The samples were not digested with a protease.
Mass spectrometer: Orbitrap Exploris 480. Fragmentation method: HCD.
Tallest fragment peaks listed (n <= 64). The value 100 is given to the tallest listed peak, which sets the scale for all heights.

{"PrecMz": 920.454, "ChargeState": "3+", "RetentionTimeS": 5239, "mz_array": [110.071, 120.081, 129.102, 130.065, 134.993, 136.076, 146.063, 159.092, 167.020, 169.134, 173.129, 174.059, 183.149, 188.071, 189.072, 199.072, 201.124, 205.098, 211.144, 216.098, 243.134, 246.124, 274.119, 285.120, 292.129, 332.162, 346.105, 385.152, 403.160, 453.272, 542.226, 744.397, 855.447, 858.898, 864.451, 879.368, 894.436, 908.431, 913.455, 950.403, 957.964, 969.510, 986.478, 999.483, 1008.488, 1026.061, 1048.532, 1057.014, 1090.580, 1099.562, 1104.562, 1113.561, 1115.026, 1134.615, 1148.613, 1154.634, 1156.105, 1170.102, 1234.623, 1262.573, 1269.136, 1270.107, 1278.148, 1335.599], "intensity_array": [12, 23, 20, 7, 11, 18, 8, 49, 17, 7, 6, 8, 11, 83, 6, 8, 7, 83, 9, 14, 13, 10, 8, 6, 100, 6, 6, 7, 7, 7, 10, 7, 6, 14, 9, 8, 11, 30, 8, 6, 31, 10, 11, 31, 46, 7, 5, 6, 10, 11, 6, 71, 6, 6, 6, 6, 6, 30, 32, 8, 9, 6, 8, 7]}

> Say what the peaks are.
imm. H (110.07), imm. F (120.08), a1 (146.06), imm. W (159.09), int VT-CO (173.13), b1 (174.06), int PL-CO (183.15), int VT (201.12), y1 (205.10), int PL (211.14), int LE (243.13), y2-H2O (274.12), y2 (292.13), b3 (346.11), y3-H2O (403.16), int PLLE (453.27), b5 (542.23), y6 (744.40), b15++ (858.90), b8 (879.37), b16++ (908.43), b9 (950.40), b17++ (957.96), b18-H2O++ (999.48), b18++ (1008.49), b19++ (1057.01), b20-H2O++ (1104.56), b20++ (1113.56), b21++ (1170.10), b22++ (1234.62), b23-H2O++ (1269.14), b23++ (1278.15), b12 (1335.60)

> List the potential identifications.
[+42.0106]-MDGPVAEHAKQEPFHVVTPLLESW (confidence 0.99)

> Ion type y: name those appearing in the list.
y1, y2 and y6.

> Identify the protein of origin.
Serine dehydratase-like (SDSL, Q96GA7, Homo sapiens), residues 1 to 24.